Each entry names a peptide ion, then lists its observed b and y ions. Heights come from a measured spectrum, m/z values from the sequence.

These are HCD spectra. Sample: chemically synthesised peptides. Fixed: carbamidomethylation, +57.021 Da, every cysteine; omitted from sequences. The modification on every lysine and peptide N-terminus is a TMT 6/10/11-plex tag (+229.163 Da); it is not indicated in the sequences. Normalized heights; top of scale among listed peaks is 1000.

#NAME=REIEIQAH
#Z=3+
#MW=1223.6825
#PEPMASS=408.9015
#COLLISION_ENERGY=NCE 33
499.795 (1000) "b6++"
156.077 (740) "y1"
379.224 (390) "b4++"
535.314 (230) "b7++"
435.766 (200) "b5++"
227.114 (120) "y2"
757.441 (110) "b4"
870.525 (90) "b5"
258.161 (50) "b2++"
998.583 (40) "b6"
193.639 (30) "b1++"
468.257 (30) "y4"
314.703 (20) "b3++"
355.172 (20) "y3"
597.299 (20) "y5"
515.314 (10) "b2"

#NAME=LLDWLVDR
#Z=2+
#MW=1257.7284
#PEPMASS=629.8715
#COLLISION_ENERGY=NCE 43
175.119 (1000) "y1"
571.365 (630) "b3"
688.378 (330) "y5"
343.254 (290) "b1"
757.445 (160) "b4"
456.338 (100) "b2"
290.146 (80) "y2"
870.529 (70) "b5"
389.214 (40) "y3"
502.298 (40) "y4"
916.489 (40) "y7"
803.405 (30) "y6"
1084.624 (30) "b7"

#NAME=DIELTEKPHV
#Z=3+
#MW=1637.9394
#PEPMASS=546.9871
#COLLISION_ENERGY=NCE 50
345.197 (1000) "b1"
587.324 (640) "b3"
255.145 (570) "y2"
458.281 (400) "b2"
700.408 (120) "b4"
352.198 (90) "y3"
801.456 (40) "b5"
930.498 (30) "b6"
644.382 (20) "b7++"

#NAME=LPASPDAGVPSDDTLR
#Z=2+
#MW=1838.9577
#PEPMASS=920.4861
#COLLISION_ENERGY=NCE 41
343.254 (1000) "b1"
389.251 (810) "y3"
175.119 (580) "y1"
504.278 (500) "y4"
1030.516 (310) "y10"
803.389 (230) "y7"
511.344 (130) "b3"
598.376 (120) "b4"
288.203 (110) "y2"
440.307 (90) "b2"
938.514 (70) "b8"
810.456 (60) "b6"
959.479 (50) "y9"
1242.596 (50) "y12"
619.305 (40) "y5"
1497.718 (40) "y15"
706.337 (20) "y6"
881.493 (20) "b7"
902.458 (20) "y8"
1037.583 (20) "b9"
1145.543 (20) "y11"
1329.628 (10) "y13"
1400.665 (10) "y14"

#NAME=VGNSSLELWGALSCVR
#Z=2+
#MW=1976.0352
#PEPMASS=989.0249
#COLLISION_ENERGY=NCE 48
175.119 (1000) "y1"
329.239 (630) "b1"
674.367 (500) "b5"
916.494 (370) "b7"
386.260 (330) "b2"
500.303 (330) "b3"
587.335 (240) "b4"
274.187 (220) "y2"
787.451 (200) "b6"
521.250 (120) "y4"
1029.578 (110) "b8"
434.218 (100) "y3"
762.393 (80) "y7"
948.472 (50) "y8"
1061.556 (40) "y9"
634.334 (30) "y5"
705.371 (30) "y6"

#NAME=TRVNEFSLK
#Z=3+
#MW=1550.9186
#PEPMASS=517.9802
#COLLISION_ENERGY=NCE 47
376.276 (1000) "y1"
576.392 (630) "y3"
489.360 (430) "y2"
415.240 (300) "b5++"
244.163 (190) "b2++"
331.218 (190) "b1"
723.460 (180) "y4"
532.290 (170) "b7++"
488.774 (150) "b6++"
829.473 (120) "b5"
487.319 (90) "b2"
700.430 (90) "b4"
350.719 (80) "b4++"
1063.573 (70) "b7"
586.387 (50) "b3"
852.503 (50) "y5"
966.546 (50) "y6"
976.541 (40) "b6"
588.832 (30) "b8++"